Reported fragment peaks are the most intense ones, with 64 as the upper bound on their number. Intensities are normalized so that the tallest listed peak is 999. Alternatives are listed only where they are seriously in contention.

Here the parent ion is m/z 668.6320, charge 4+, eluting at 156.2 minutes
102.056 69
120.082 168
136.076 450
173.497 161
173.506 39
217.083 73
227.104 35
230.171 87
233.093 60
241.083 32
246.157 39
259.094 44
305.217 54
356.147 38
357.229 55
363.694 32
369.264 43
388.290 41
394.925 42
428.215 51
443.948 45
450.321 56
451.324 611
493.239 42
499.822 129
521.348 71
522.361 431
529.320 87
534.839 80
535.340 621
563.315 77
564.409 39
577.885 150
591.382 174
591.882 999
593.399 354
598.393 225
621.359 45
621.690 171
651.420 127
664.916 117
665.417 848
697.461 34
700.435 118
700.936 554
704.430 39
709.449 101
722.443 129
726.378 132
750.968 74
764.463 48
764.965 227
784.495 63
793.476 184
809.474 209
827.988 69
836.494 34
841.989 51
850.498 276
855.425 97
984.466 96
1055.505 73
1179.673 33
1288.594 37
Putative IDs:
* (+304.21)-K(+304.21)FNALFAQGNYSEAAK(+304.21): very strong, 99%
PTMs: a TMTpro tag on the N-terminus, a TMTpro tag on K1 and a TMTpro tag on K16
Molecular formula: C104[13C]21H194N24[15N]6O33
Mass error: +1.4 ppm
Share of listed intensity explained: 67%
Bond coverage: 14 of 15
Residues the ladder does not order: F2-N3
Fragment annotation:
y1+ 451.324
y2+ 522.361
y3+ 593.399
y4+ 722.443
y5+ 809.474
b1++ 369.264
b3++ 499.822
b4++ 535.340
b5++ 591.882
b6++ 665.417
b7++ 700.936
b8++ 764.965
b9++ 793.476
b10++ 850.498
y4-H2O+ 704.430
b10-NH3++ 841.989
int SE 217.083
immonium E 102.056
immonium F 120.082
immonium Y 136.076
intact tag 305.217

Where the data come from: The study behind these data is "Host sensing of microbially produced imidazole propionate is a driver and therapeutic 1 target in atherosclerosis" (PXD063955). The sample was obtained from Mus musculus. enzyme=trypsin. Acquisition details: instrument Orbitrap Fusion, fragmentation HCD.